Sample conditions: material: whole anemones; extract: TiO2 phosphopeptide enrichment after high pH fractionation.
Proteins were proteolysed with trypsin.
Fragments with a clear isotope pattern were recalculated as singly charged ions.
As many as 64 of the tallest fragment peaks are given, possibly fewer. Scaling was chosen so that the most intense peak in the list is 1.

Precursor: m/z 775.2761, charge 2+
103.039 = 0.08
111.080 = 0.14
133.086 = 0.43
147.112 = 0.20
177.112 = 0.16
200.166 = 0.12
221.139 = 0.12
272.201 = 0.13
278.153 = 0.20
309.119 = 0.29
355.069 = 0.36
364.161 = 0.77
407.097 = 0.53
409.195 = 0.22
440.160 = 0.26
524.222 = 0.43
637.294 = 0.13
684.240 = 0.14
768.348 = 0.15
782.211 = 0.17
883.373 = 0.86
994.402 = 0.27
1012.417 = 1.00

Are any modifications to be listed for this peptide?
Yes, report cyclisation to pyroglutamate on the N-terminus and phosphorylation on T3.

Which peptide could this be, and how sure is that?
[Gln->pyro-Glu]-QNT[Phospho]MEDMIDMMK
Probability: 0.99

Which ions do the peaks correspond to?
147.11 (y1+) | 278.15 (y2+) | 309.12 (b3-H3PO4+) | 407.10 (b3+) | 409.20 (y3+) | 440.16 (b4-H3PO4+) | 524.22 (y4+) | 768.35 (y6+) | 782.21 (b6+) | 883.37 (y7+) | 994.40 (y8-H2O+) | 1012.42 (y8+)

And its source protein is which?
Uncharacterized protein (A0A913X3E5), residues 20 to 31; it is shared, with other genes numbering 2.

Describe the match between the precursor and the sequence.
Calculated m/z 775.2758 implies an error of +0.4 ppm.

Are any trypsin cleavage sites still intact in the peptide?
There are none.